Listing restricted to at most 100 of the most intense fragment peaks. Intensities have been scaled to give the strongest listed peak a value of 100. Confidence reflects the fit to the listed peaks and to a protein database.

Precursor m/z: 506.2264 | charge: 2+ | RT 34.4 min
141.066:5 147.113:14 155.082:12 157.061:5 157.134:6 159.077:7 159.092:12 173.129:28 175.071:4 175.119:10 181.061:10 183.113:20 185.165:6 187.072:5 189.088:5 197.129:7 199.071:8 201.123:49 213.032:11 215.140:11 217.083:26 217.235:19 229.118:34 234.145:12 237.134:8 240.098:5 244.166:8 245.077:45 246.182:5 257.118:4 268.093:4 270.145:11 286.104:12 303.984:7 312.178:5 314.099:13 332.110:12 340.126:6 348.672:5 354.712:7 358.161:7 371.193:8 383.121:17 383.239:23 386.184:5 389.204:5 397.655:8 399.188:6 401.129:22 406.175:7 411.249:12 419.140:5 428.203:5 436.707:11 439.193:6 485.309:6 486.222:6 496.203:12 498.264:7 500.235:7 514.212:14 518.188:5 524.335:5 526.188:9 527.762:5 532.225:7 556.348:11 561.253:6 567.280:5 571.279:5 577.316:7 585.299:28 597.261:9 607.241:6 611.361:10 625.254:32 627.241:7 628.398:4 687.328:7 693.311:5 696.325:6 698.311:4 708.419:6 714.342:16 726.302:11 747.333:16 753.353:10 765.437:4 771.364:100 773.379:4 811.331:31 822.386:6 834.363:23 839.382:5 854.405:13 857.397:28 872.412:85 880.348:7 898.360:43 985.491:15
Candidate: ISWEM(ox)DSK
Estimated confidence: 0.99
Alternative assignments: n/a
Modifications: oxidation on M5; Chemical formula: C43H66N10O16S; Calculated mass: 1010.4379 Da; Precursor error: +0.3 ppm; Protein match: Phytanoyl-CoA hydroxylase interacting protein-like (PHYHIPL, Q32L96); Protein positions: 68-75; Species: Bos taurus
Ion assignments: y1+ = 147.113, W immonium = 159.092, a2+ = 173.129, b2-H2O+ = 183.113, b2+ = 201.123, y2+ = 234.145, y4-NH3++ = 240.098, y6-NH3++ = 397.655, y6++ = 406.175, y4+ = 496.203, y5-CH4SO+ = 561.253, y5-H2O+ = 607.241, y5+ = 625.254, y6-CH4SO+ = 747.333, y6+ = 811.331, y7-CH4SO+ = 834.363, y7-H2O+ = 880.348, y7+ = 898.360
Probably co-isolated: QEYDESGPSIVHR (3+), giving y1+ = 175.119, y2+ = 312.178, y3+ = 411.249, y4+ = 524.335, y5+ = 611.361, y6+ = 708.419, y7+ = 765.437

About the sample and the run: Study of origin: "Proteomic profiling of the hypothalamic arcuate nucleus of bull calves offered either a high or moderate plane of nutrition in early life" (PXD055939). Taxon: Bos taurus. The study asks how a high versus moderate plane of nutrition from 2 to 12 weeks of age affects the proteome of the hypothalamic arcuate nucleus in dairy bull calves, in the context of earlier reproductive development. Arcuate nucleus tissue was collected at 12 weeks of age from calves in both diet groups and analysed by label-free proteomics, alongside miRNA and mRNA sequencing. Recorded for this sample: material: hypothalamic arcuate nucleus. Proteolytic enzyme: trypsin. The instrument in this experiment was Q Exactive HF; ions were fragmented by HCD.